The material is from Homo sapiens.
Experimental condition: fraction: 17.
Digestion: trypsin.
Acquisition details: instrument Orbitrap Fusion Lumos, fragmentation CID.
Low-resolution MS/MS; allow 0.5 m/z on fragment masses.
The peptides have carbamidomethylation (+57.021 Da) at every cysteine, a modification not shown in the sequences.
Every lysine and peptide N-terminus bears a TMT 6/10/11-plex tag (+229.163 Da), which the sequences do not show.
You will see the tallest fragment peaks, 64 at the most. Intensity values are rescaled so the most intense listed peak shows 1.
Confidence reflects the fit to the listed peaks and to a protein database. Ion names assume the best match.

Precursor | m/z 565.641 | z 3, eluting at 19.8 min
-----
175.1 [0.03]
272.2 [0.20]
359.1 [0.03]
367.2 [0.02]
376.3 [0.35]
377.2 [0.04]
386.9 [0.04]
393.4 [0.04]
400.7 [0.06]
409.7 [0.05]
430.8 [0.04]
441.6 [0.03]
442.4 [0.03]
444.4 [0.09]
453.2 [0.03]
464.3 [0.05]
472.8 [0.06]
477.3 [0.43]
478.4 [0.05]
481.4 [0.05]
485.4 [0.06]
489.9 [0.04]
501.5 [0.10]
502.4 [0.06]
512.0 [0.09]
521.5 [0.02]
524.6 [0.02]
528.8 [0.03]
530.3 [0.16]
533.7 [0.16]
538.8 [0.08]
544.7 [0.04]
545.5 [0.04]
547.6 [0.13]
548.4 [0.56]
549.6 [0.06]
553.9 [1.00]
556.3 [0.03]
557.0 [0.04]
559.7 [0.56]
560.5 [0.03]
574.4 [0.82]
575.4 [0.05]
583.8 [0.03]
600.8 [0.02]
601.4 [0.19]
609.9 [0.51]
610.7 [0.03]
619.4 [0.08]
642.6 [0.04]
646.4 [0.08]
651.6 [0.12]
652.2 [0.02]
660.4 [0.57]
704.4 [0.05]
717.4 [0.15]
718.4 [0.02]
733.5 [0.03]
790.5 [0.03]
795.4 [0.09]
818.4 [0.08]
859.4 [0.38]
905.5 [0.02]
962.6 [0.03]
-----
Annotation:
376.3: y1 +K
477.3: y2 +T
548.4: y3 +A
619.4: y4 +A
733.5: y5 +N
367.2: y5++
790.5: y6 +G
489.9: y8++ +TS
717.4: b6
818.4: b7 +T
409.7: b7++
905.5: b8 +S
962.6: b9 +G
538.8: b10++ +N
574.4: b11++ +A
609.9: b12++ +A
660.4: b13++ +T
601.4: y4-H2O
444.4: b8-H2O++
651.6: b13-H2O++
559.7: prec-H2O+++
377.2: y1 iso1
478.4: y2 iso1
718.4: b6 iso1
Proposed peptide: SSGNAATSGNAATK
Probability: 99%
Mods: only the fixed ones
Molecular formula: C63[13C]8H121N19[15N]2O26
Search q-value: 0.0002
Source protein: Poly(A) polymerase alpha (PAPOLA, P51003)
Protein's organism: Homo sapiens
Precursor neutral mass: 1693.901 Da